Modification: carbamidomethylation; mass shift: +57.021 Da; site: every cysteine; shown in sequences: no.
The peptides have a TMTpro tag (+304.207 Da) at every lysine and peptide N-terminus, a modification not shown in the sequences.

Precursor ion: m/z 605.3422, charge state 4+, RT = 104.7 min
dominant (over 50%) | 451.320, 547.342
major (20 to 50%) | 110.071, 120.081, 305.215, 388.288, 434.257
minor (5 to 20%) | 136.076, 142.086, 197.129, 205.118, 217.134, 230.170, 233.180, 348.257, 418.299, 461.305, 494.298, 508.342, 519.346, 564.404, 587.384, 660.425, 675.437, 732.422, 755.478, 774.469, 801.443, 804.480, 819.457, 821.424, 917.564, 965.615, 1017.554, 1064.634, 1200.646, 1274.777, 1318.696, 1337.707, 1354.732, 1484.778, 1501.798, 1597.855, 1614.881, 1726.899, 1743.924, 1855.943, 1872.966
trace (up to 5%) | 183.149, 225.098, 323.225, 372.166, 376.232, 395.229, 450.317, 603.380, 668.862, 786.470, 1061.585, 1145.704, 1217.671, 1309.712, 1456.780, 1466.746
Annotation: 451.320 y1, 564.404 y2, 675.437 y3, 804.480 y4, 917.564 y5, 1064.634 y6, 434.257 b1, 547.342 b2, 660.425 b3, 774.469 b4, 1017.554 b6, 1217.671 b8, 1354.732 b9, 1501.798 b10, 1614.881 b11, 1743.924 b12, 786.470 y4-H2O, 1200.646 b8-NH3, 1337.707 b9-NH3, 668.862 b9-H2O(2+), 1484.778 b10-NH3, 1597.855 b11-NH3, 1726.899 b12-NH3, 519.346 a2, 225.098 int(SH), 372.166 int(SHF), 110.071 Imm-H, 120.081 Imm-F, 305.215 tag ion
Proposed peptide: ELINNELSHFLEE[Dehydrated]IK
Assignment confidence: 0.75
Lower-ranked matches: ELINNELSHFLE[Dehydrated]EIK (0.15)
Taxon: Rattus norvegicus

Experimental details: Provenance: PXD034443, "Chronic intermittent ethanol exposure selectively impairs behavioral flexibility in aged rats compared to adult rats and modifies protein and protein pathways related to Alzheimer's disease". Source species: Rattus norvegicus. Sample conditions: material: hippocampus; time: young adult (8 weeks old at start); tmt mix: ethanol gavage and water gavage rats; fraction: 3. Digestion was done with trypsin. Data acquired on Q Exactive HF.